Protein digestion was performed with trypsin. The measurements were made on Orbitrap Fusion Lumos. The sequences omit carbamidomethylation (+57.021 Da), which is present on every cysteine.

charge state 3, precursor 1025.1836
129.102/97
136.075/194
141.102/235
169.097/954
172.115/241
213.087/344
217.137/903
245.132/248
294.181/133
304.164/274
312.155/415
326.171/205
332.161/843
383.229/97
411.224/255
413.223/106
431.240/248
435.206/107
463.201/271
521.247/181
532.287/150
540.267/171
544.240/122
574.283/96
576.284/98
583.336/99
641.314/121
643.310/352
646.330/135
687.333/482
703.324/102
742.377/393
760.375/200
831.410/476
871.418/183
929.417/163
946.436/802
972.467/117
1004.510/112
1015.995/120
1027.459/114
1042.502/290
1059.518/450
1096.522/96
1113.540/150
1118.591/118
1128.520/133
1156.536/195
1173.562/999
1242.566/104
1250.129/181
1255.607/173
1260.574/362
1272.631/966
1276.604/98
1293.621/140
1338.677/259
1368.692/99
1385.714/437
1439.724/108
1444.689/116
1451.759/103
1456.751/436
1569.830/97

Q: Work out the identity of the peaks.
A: 294.18 -> y2 | 431.24 -> y3 | 532.29 -> y4 | 646.33 -> y5 | 760.38 -> y6 | 831.41 -> y7 | 946.44 -> y8 | 1059.52 -> y9 | 1173.56 -> y10 | 1272.63 -> y11 | 1385.71 -> y12 | 1456.75 -> y13 | 1569.83 -> y14 | 245.13 -> b2 | 413.22 -> b4 | 576.28 -> b5 | 129.10 -> y1-H2O | 929.42 -> y8-NH3 | 1042.50 -> y9-NH3 | 1156.54 -> y10-NH3 | 1255.61 -> y11-NH3 | 1368.69 -> y12-NH3 | 1439.72 -> y13-NH3 | 217.14 -> a2 | 141.10 -> int PA-CO | 169.10 -> int PA | 213.09 -> int PD | 312.16 -> int PDV | 332.16 -> int PAY | 411.22 -> int PDVV | 540.27 -> int PDVVE | 544.24 -> int PAYPD | 641.31 -> int PDVVET | 643.31 -> int PAYPDV | 136.08 -> Imm-Y

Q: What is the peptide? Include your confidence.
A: MIPAYPDVVETSSNLAIVNIDANNTHFK
Probability correct: 99%

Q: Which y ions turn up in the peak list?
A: y2, y3, y4, y5, y6, y7, y8, y9, y10, y11, y12, y13 and y14.

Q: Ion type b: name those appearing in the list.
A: b2, b4 and b5.